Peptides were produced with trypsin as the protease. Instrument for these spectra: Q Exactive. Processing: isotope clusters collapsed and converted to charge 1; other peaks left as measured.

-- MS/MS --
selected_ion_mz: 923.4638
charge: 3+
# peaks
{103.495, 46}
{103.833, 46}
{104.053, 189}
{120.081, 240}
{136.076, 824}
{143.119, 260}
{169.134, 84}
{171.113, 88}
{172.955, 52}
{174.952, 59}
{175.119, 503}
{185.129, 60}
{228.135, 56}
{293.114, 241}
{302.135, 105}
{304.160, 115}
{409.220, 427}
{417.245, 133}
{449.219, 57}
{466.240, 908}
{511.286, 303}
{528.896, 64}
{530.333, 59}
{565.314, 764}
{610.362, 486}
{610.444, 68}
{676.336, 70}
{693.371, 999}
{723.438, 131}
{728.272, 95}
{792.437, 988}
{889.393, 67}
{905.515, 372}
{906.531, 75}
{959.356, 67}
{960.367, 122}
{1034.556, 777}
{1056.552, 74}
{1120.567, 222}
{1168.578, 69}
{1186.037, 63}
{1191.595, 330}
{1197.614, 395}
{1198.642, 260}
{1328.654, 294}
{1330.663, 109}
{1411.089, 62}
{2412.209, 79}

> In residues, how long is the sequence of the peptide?
Residue count: 27.

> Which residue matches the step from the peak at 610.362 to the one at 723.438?
The separation is 113.076, consistent with leucine or isoleucine (L/I) at residue mass 113.084.

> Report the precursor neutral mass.
2767.370 Da = 3 × (m/z − 1.00728).

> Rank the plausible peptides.
AVSGPVVIAENMGGSAMYELVQVGSFR [99%]

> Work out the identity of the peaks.
104.053: M immonium, 120.081: F immonium, 136.076: Y immonium, 143.119: a2+, 171.113: b2+, 175.119: y1+, 185.129: internal-IA, 228.135: internal-VQ, 293.114: internal-YE, 409.220: y3+, 449.219: y4-NH3+, 466.240: y4+, 511.286: b6+, 565.314: y5+, 610.362: b7+, 676.336: y6-NH3+, 693.371: y6+, 723.438: b8+, 792.437: y7+, 905.515: y8+, 1034.556: y9+, 1120.567: y21-H2O++, 1197.614: y10+, 1328.654: y11+

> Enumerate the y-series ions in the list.
y1, y3, y4, y5, y6, y7, y8, y9, y10 and y11.

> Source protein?
H(+)-transporting two-sector ATPase (Tb04.5E12.370, Q580D6), residues 19 to 45.

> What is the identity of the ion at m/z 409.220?
The signal at m/z 409.220 is annotated y3+: the last 3 residues (SFR), charge 1+.

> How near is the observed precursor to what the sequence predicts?
The m/z calculates to 923.4631, so the error is +0.8 ppm.